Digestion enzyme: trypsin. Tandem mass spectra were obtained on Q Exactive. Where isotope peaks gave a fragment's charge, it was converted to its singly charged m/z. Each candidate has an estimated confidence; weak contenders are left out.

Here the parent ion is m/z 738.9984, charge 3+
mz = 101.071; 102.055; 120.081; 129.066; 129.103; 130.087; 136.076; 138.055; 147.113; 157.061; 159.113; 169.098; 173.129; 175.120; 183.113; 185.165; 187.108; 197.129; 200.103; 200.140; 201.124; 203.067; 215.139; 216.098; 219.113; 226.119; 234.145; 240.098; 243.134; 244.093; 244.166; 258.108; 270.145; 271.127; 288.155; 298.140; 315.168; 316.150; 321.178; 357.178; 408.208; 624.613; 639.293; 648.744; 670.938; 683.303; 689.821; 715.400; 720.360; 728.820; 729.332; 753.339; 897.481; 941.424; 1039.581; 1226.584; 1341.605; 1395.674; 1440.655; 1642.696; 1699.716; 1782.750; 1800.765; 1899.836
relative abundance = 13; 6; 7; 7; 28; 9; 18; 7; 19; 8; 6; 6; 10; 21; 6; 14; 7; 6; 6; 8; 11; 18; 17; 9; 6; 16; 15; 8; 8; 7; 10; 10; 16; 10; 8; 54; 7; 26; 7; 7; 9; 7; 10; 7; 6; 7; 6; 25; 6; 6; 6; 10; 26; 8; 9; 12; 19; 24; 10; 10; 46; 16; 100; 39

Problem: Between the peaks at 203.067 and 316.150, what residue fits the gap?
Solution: They sit 113.083 apart, and that matches leucine or isoleucine (L/I) (residue mass 113.084).

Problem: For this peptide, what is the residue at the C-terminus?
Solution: It is lysine (K).

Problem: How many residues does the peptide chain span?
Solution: 22 amino acid residues.

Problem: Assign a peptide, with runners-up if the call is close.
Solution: N(+0.98)SLVTGGEDDRMSVNSGSSSSK (prob. 95%)

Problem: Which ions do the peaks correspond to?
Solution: 102.055 -> imm(E) | 129.103 -> y1-H2O | 130.087 -> y1-NH3 | 147.113 -> y1 | 159.113 -> int(SV-CO) | 169.098 -> int(SV-H2O) | 173.129 -> int(SL-CO) | 183.113 -> int(SL-H2O) | 187.108 -> int(SV) | 201.124 -> int(SL) | 203.067 -> b2 | 216.098 -> int(TGG) | 234.145 -> y2 | 244.093 -> int(GGE) | 288.155 -> a3 | 298.140 -> b3-H2O | 315.168 -> int(VTGG) | 316.150 -> b3 | 321.178 -> y3 | 408.208 -> y4 | 639.293 -> y7 | 728.820 -> y14++ | 753.339 -> y8 | 1226.584 -> y12 | 1341.605 -> y13 | 1642.696 -> y16 | 1699.716 -> y17 | 1782.750 -> y18-H2O | 1800.765 -> y18 | 1899.836 -> y19

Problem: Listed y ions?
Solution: y1, y2, y3, y4, y7, y8, y12, y13, y14, y16, y17, y18 and y19.

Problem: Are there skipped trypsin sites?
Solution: Missed after R11; count 1.

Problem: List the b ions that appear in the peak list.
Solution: b2 and b3.